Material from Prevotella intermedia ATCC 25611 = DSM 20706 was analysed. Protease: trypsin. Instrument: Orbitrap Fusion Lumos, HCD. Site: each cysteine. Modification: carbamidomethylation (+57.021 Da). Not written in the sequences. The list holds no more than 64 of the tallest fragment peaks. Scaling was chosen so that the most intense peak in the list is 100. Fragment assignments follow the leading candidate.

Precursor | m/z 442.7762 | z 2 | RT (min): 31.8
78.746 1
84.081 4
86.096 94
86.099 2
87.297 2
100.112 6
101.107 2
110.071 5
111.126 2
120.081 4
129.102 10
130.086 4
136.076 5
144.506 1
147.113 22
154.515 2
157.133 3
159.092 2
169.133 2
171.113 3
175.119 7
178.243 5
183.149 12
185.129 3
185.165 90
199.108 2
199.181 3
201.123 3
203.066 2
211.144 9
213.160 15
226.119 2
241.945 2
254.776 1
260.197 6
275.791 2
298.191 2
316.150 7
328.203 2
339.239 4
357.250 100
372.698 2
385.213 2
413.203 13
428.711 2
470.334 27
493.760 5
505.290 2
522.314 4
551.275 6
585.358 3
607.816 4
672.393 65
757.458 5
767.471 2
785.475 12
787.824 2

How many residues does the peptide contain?
Residues: 8.

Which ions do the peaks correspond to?
y1+: 147.11
y2+: 260.20
y3+: 357.25
y4+: 470.33
y5+: 585.36
y6+: 672.39
y7+: 785.48
b2+: 213.16
y1-H2O+: 129.10
y1-NH3+: 130.09
y3-H2O+: 339.24
y7-H2O+: 767.47
a2+: 185.17
internal IP-CO: 183.15
internal IS: 201.12
internal SD: 203.07
internal IP: 211.14
internal ISD: 316.15
internal SDIP: 413.20
imm(K-NH3): 84.08
imm(L/I): 86.10
imm(K): 101.11

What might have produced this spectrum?
VISDIPLK
Posterior probability: 99%

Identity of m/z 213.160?
That peak, m/z 213.160, is b2+: the first 2 residues (VI), charge 1+.

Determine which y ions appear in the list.
y1, y2, y3, y4, y5, y6 and y7.

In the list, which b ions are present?
b2.

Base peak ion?
Peak at m/z 357.250, assigned y3+: the last 3 residues (PLK), charge 1+.